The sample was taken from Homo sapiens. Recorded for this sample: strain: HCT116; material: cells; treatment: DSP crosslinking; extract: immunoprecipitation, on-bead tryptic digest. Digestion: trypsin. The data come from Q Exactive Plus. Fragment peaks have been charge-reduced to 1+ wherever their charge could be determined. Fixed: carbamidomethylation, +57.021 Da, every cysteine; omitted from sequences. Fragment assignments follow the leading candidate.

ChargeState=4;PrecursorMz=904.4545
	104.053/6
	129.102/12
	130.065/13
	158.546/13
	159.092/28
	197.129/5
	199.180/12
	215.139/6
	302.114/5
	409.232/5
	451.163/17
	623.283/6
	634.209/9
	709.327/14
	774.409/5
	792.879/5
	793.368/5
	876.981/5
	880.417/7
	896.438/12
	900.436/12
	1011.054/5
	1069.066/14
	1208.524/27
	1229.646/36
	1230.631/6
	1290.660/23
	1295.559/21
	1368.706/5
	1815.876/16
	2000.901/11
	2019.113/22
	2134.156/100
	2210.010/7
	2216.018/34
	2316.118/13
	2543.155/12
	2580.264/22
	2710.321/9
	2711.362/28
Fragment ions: 2134.16 [b22], 159.09 [imm W], 1208.52 [y11], 2019.11 [b21], 1295.56 [y12], 709.33 [y6], 199.18 [a2], 2710.32 [b27], 104.05 [imm M]
Proposed peptide: IITGKPSGAISGVQKAENGPIDWSGDMPVSCSLSR
Est. probability: 0.60
Neutral mass: 3613.789 Da